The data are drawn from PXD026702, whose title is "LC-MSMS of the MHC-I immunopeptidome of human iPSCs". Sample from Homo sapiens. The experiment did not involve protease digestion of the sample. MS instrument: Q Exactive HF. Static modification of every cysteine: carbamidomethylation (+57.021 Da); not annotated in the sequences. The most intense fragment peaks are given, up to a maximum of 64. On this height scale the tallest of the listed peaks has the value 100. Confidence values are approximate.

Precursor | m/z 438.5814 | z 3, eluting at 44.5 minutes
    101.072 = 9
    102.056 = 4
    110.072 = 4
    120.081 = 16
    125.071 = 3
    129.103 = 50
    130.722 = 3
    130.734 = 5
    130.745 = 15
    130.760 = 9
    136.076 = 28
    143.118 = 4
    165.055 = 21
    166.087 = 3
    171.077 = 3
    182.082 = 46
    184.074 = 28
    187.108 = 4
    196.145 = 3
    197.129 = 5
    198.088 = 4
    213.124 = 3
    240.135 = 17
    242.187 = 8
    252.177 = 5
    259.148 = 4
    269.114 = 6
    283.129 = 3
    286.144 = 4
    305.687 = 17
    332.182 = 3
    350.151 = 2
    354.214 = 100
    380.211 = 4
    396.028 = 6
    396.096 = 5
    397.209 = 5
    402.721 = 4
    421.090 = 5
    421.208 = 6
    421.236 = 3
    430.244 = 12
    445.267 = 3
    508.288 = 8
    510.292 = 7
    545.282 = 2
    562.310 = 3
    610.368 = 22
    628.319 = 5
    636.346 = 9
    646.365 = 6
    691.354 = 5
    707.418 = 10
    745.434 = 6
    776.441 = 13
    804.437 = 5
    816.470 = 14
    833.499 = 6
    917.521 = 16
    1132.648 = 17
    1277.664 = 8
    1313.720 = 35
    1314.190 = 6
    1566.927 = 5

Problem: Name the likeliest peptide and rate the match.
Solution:
1. RKYNELLKSY (prob. 0.90)

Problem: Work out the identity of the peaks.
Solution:
102.056,Imm-E
136.076,Imm-Y
182.082,y1
269.114,y2
397.209,y3
402.721,b6++
510.292,y4
545.282,b4-NH3
562.310,b4
691.354,b5
776.441,a6
804.437,b6
917.521,b7
1132.648,b9
1313.720,parent

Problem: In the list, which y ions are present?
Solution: y1, y2, y3 and y4.

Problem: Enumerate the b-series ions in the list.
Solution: b4, b5, b6, b7 and b9.